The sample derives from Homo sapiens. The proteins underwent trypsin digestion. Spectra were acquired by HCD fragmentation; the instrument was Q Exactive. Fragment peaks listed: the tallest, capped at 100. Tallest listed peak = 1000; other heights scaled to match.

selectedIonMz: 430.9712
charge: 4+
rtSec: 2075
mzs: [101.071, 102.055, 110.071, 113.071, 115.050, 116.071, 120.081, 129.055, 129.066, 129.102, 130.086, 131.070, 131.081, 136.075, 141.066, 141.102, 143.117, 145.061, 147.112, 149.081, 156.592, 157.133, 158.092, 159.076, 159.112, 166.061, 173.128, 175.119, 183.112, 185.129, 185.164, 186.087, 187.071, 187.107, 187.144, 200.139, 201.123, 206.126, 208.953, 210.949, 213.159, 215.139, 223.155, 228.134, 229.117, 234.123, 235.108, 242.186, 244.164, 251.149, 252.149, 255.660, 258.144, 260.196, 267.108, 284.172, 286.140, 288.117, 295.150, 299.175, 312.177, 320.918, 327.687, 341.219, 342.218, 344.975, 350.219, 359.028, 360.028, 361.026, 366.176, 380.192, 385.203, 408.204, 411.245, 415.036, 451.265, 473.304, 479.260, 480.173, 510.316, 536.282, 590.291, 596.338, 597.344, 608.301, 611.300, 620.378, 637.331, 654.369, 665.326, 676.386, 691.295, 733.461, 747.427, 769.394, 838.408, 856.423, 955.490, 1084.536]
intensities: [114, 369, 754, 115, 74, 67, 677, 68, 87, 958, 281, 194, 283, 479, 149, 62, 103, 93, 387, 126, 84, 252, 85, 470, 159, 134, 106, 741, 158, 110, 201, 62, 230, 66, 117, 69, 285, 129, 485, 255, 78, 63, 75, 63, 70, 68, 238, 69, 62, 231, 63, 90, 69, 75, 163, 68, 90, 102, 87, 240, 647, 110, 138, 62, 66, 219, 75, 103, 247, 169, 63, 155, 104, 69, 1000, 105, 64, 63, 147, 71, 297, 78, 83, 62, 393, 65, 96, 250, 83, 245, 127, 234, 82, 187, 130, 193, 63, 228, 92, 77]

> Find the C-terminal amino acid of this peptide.
Arginine, R.

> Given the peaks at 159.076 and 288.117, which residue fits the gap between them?
The two peaks differ by 129.041; this matches glutamate (E), residue mass 129.043.

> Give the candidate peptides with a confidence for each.
TGEVLHEVSN[Deamidated]GSVVHR
Confidence: very high, 99%

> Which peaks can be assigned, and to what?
{"imm. E": 102.06, "imm. H": 110.07, "a2": 131.08, "b2-H2O": 141.07, "y2++": 156.59, "y1-NH3": 158.09, "b2": 159.08, "y1": 175.12, "y3++": 206.13, "y4++": 255.66, "internal GEV": 286.14, "b3": 288.12, "y2-NH3": 295.15, "y5++": 299.18, "y2": 312.18, "y6++": 327.69, "internal VLH": 350.22, "internal HEV": 366.18, "internal LHE": 380.19, "y7++": 385.20, "y3": 411.25, "internal EVLH": 479.26, "y4": 510.32, "y5": 597.34, "y11++": 611.30, "b6": 637.33, "y6": 654.37, "y7": 769.39, "y8-H2O": 838.41, "y8": 856.42, "y9": 955.49, "y10": 1084.54}

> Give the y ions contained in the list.
y1, y2, y3, y4, y5, y6, y7, y8, y9, y10 and y11.

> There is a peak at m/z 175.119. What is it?
The peak at m/z 175.119 is the ion y1, which here means the last residue (R), charge 1+.

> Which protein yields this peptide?
Zinc finger MYM-type protein 3 (ZMYM3, Q14202), residues 415 to 430.